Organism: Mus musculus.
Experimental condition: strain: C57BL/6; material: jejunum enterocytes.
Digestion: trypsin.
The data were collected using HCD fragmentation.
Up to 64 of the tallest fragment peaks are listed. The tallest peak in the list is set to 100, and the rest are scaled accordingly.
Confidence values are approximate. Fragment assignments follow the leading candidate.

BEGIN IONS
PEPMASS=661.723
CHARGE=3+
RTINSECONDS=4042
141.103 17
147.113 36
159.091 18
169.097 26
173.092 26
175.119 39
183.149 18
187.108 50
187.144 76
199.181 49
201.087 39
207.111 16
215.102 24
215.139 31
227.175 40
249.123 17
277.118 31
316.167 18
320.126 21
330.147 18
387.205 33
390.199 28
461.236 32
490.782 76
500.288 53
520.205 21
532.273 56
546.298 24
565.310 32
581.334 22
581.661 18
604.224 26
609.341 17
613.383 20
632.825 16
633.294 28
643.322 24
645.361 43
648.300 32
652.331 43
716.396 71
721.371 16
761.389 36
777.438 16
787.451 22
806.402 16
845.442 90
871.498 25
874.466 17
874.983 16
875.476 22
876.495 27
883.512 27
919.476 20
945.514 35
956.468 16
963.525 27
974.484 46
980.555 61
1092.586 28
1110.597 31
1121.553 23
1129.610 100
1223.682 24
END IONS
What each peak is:
y1	147.11
y3++	207.11
y7	919.48
y9	1129.61
y9++	565.31
y13++	787.45
y15++	871.50
y15+++	581.33
Best candidate: KLPAFALIPIHQLQHEK
Match confidence: fairly confident, 90%
Close rivals: nothing close
Order taken from the database: K1-L2, P3-A4, F5-I8, P9-I10, H11-Q14, H15-E16